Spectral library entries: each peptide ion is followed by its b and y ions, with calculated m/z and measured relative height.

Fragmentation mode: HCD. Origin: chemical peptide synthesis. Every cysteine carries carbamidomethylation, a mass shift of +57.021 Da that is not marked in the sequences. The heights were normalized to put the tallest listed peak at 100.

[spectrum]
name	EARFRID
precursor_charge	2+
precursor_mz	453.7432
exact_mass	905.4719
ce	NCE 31
mass/charge	Abund %	ion
389.222	100	y6^2
330.682	74	b5^2
550.298	40	y4
387.224	15	b6^2
134.045	13	y1
403.230	13	y3
247.129	8	y2
357.188	5	b3
353.703	3	y5^2
201.087	2	b2
660.358	2	b5

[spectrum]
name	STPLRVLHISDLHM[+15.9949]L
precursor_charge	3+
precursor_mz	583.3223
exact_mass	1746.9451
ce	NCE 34
mass/charge	Abund %	ion
610.343	100	b11^2
767.477	88	b7
189.087	81	b2
780.440	81	y13^2
452.772	68	b8^2
279.137	59	y2
731.339	55	y6
416.196	50	y3
904.536	45	b8
666.885	34	b12^2
529.280	32	y4
654.393	21	b6
844.423	20	y7
132.102	16	y1
555.325	15	b5
1219.679	15	b11
509.314	14	b9^2
1332.763	14	b12
735.415	10	b13^2
366.173	8	y6^2
491.245	8	y8^2
644.307	8	y5
675.372	7	y11^2
981.482	7	y8
552.830	5	b10^2
286.140	4	b3
731.914	4	y12^2
327.700	2	b6^2

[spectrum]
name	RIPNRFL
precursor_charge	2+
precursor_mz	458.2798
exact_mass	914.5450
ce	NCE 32
mass/charge	Abund %	ion
646.367	100	y5
319.198	43	b5^2
270.192	42	b2
759.451	24	y6
132.102	21	y1
481.288	15	b4
279.170	14	y2
392.732	12	b6^2
323.687	9	y5^2
435.271	6	y3
549.314	4	y4

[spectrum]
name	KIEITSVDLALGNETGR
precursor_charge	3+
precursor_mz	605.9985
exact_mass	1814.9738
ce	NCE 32
mass/charge	Abund %	ion
633.295	100	y6
886.488	54	b8
746.379	42	y7
1070.609	23	b10
817.416	20	y8
576.274	16	y5
999.572	14	b9
333.188	10	y3
672.393	7	b6
462.231	6	y4
484.313	6	b4
373.693	5	y7^2
443.748	5	b8^2
771.461	5	b7
175.119	3	y1
232.140	3	y2
371.229	3	b3
500.290	3	b9^2
585.361	3	b5
1045.527	3	y10
535.808	2	b10^2
930.500	2	y9

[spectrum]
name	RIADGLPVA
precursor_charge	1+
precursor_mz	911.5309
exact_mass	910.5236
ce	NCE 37
mass/charge	Abund %	ion
456.257	100	b4
286.176	16	y3
513.278	12	b5
341.230	9	b3
626.362	7	b6
822.483	4	b8
189.123	3	y2
270.192	3	b2
399.260	1	y4

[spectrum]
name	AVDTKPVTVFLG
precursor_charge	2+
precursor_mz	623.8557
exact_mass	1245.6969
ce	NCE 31
mass/charge	Abund %	ion
911.520	100	b9
1058.588	65	b10
189.123	60	y2
812.451	37	b8
171.113	22	b2
387.187	17	b4
336.192	13	y3
515.282	8	b5
1076.599	8	y10
286.140	7	b3
711.404	6	b7
406.729	5	b8^2
456.263	4	b9^2
732.429	4	y7
860.524	4	y8

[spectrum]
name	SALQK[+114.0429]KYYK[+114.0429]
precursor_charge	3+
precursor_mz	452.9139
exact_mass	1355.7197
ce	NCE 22
mass/charge	Abund %	ion
599.833	100	y7^2
131.081	37	y1^2
159.076	37	b2
543.291	35	y6^2
400.219	23	b4
261.156	18	y1
424.219	13	y2
272.160	11	b3
479.261	11	y5^2
635.351	10	y8^2
467.261	8	b7^2
548.793	6	b8^2
587.282	3	y3
957.515	3	y5
385.730	2	b6^2

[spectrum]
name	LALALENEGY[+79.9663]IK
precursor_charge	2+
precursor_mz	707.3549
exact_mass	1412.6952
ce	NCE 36
mass/charge	Abund %	ion
185.128	100	b2
298.213	53	b3
560.248	43	y4
147.113	39	y1
1045.460	37	y8
803.333	32	y6
260.197	31	y2
1116.497	27	y9
369.250	18	b4
932.376	16	y7
503.227	11	y3
689.291	11	y5
1229.581	8	y10
1300.618	3	y11

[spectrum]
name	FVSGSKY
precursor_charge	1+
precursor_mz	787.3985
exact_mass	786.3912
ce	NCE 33
mass/charge	Abund %	ion
541.262	100	y5
310.176	74	y2
247.144	46	b2
454.230	29	y4
397.208	23	y3
478.230	17	b5
606.325	17	b6
640.330	15	y6
334.176	14	b3
391.198	8	b4

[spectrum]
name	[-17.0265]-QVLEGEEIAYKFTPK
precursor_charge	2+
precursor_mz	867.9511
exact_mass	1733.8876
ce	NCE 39
mass/charge	Abund %	ion
244.166	100	y2
324.192	65	b3
345.213	31	y3
510.256	28	b5
147.113	26	y1
854.477	26	y7
453.234	24	b4
620.377	23	y5
783.440	18	y6
639.298	15	b6
967.561	11	y8
768.341	8	b7
1282.668	8	y11
1096.604	6	y9
211.108	5	b2
881.425	4	b8
1225.646	3	y10
484.284	2	y8^2
1411.710	2	y12
641.838	1	y11^2
1491.737	1	b13

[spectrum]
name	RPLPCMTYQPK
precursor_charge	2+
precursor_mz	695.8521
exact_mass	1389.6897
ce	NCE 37
mass/charge	Abund %	ion
244.166	100	y2
1147.539	47	b9
1019.480	39	b8
856.417	31	b7
147.113	23	y1
367.245	15	b3
624.329	12	b5
755.369	10	b6
428.712	8	b7^2
254.161	7	b2
312.668	3	b5^2

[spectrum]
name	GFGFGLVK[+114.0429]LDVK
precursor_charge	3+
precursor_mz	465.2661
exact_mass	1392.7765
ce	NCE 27
mass/charge	Abund %	ion
716.430	100	y5
815.499	94	y6
246.181	66	y2
205.097	60	b2
262.119	55	b3
985.604	50	y8
595.351	47	y10^2
474.292	46	y4
493.306	25	y8^2
147.113	23	y1
566.840	23	y9^2
408.253	21	y6^2
361.208	18	y3
464.795	16	y7^2
928.583	14	y7
358.719	12	y5^2
579.293	7	b6
466.208	4	b5
409.187	3	b4
678.361	2	b7
920.499	2	b8

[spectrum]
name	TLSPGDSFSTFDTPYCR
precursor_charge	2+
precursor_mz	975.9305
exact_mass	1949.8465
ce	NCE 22
mass/charge	Abund %	ion
825.349	100	y14^2
868.865	54	y15^2
595.266	13	y4
696.313	7	y5
958.409	6	y7
1146.488	6	y9
215.139	4	b2
302.171	4	b3
811.340	4	y6
1649.690	4	y14
1059.456	3	y8
1293.557	3	y10
1356.595	3	b13
1380.589	3	y11
571.272	2	b6
805.373	2	b8
1255.548	2	b12
1736.722	2	y15
335.150	1	y2
892.405	1	b9
993.452	1	b10